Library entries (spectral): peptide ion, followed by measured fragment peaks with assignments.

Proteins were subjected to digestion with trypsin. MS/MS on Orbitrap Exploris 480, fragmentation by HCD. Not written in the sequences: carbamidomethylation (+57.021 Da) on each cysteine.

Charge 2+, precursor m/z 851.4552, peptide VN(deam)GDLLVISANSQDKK
129.102 : 40 y1-H2O
136.076 : 26
147.113 : 12 y1
175.119 : 22
216.098 : 10
226.119 : 13
228.136 : 10
234.145 : 13
255.108 : 10 int. SAN-H2O
273.119 : 11 int. SAN
275.207 : 13 y2
288.082 : 32 int. N(deam)GD
369.143 : 9 b4-H2O
373.173 : 16
387.151 : 19 b4
397.208 : 13
401.168 : 34 int. N(deam)GDL
441.171 : 8
444.282 : 13
455.217 : 18
465.202 : 14
472.241 : 21 a5
482.224 : 9 b5-H2O
486.256 : 17
500.235 : 12 b5
508.247 : 8
514.251 : 40
554.262 : 9
568.301 : 10
585.324 : 20 a6
588.311 : 19
595.308 : 9 b6-H2O
603.239 : 9
605.327 : 10 y5
612.300 : 10
613.320 : 34 b6
669.321 : 42
712.385 : 13 b7
716.323 : 8
719.367 : 11 y6
726.411 : 12
782.402 : 11
790.405 : 17 y7
800.464 : 20
801.920 : 11 y15++
833.526 : 10
834.489 : 9
839.425 : 53
877.436 : 72 y8
929.966 : 10
970.466 : 53
972.510 : 8 y9-H2O
990.521 : 100 y9
1089.589 : 85 y10
1133.530 : 49
1145.619 : 10
1146.576 : 9
1202.673 : 42 y11
1204.565 : 23
1244.675 : 8
1310.545 : 13
1311.542 : 18
1315.762 : 9 y12
1318.612 : 15
Match confidence: 98%

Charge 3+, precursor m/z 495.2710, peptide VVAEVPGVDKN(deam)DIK
120.081 : 8
129.102 : 25 y1-H2O
130.086 : 12 y1-NH3
136.076 : 17
143.118 : 17 int. VA-CO
145.097 : 17
147.113 : 27 y1
155.082 : 12 int. PG
159.077 : 5
171.113 : 14 int. VA
171.149 : 100 a2
173.092 : 24 int. AE-CO
175.119 : 7
183.113 : 3
187.071 : 4
199.144 : 28 b2
199.179 : 5
201.087 : 69 int. AE
201.122 : 10 int. EV-CO
204.134 : 4
229.117 : 4 int. EV
233.128 : 7
242.187 : 3 a3
244.093 : 3
244.130 : 3 int. DK
254.150 : 6 int. VPG
260.197 : 37 y2
261.124 : 5
269.112 : 3
270.180 : 3 b3
300.155 : 20 int. VAE
359.112 : 3
369.176 : 12 int. PGVD
375.225 : 5 y3
383.214 : 4
399.223 : 3 b4
445.235 : 3 y8++
484.757 : 4 y9-H2O++
487.300 : 3
490.247 : 11 y4
497.271 : 11 int. PGVDK
543.295 : 8 y10++
594.287 : 4
612.296 : 7 int. PGVDKN(deam)
618.345 : 12 y5
625.340 : 8
643.334 : 3 y12++
650.361 : 6
709.317 : 7
724.409 : 6
727.325 : 28
733.372 : 9 y6
826.396 : 4
832.454 : 7
840.408 : 9
853.452 : 7
858.423 : 3
889.468 : 18 y8
952.512 : 3
968.506 : 7 y9-H2O
986.514 : 61 y9
1026.473 : 5
1052.554 : 4
1085.590 : 3 y10
Match confidence: 99%

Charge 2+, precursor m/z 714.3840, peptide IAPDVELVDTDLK
120.081 : 35
129.102 : 63 y1-H2O
130.086 : 19 y1-NH3
136.076 : 100
143.118 : 24
147.113 : 44 y1
157.133 : 25 a2
159.092 : 11
169.133 : 14
175.119 : 30
185.092 : 25
185.128 : 13 b2
185.165 : 12
186.124 : 11
187.072 : 21
197.129 : 16
201.123 : 18
203.121 : 27
204.135 : 19
213.087 : 72
215.139 : 43
228.134 : 12
228.966 : 12
243.134 : 20
246.156 : 24
258.109 : 19
260.197 : 27 y2
261.157 : 11
274.187 : 23
286.139 : 15
291.165 : 23
312.155 : 32 int. PDV
441.197 : 23 int. PDVE
476.271 : 11 y4
526.277 : 11
568.201 : 11
573.310 : 11
577.299 : 15
591.301 : 20 y5
601.300 : 12
622.324 : 31 y11++
663.276 : 12
681.289 : 11
690.367 : 28 y6
696.376 : 21
747.445 : 13
762.381 : 13
787.351 : 13
803.452 : 31 y7
821.410 : 23
846.907 : 20
858.394 : 12
868.394 : 11
896.438 : 11
909.413 : 12
925.418 : 14
932.492 : 41 y8
945.412 : 41
1031.562 : 34 y9
1058.505 : 23
1072.534 : 19
1130.611 : 12
1146.595 : 34 y10
1243.639 : 18 y11
Match confidence: 99%